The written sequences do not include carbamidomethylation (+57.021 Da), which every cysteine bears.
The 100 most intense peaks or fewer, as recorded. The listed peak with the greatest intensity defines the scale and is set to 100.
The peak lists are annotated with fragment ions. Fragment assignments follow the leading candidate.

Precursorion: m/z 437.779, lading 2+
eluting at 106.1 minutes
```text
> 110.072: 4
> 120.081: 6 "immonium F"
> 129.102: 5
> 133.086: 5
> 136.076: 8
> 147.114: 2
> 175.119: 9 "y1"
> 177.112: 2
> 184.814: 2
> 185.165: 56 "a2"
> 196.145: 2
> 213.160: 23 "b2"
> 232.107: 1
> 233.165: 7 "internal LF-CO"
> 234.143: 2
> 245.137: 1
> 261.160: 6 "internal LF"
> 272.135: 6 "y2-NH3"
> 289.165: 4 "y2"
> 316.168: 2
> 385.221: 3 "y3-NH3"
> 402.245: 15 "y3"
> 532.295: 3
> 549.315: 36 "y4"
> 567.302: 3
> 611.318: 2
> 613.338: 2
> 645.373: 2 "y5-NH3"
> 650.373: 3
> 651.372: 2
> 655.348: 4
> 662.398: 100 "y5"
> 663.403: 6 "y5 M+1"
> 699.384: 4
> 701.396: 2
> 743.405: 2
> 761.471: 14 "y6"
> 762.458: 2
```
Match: LVLFLNR
Estimated confidence: secure, 99%
Elemental formula: C42H71N11O9; Calculated monoisotopic mass: 873.5436 Da; Bonds covered: 6 of 6; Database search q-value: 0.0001; Species: Saccharomyces cerevisiae; Stretches of unproven order: none

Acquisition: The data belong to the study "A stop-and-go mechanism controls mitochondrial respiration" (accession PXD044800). The sample is from Saccharomyces cerevisiae. Conditions of this sample: material: mitochondria. The protease used was trypsin. The instrument in this experiment was Orbitrap Exploris 480.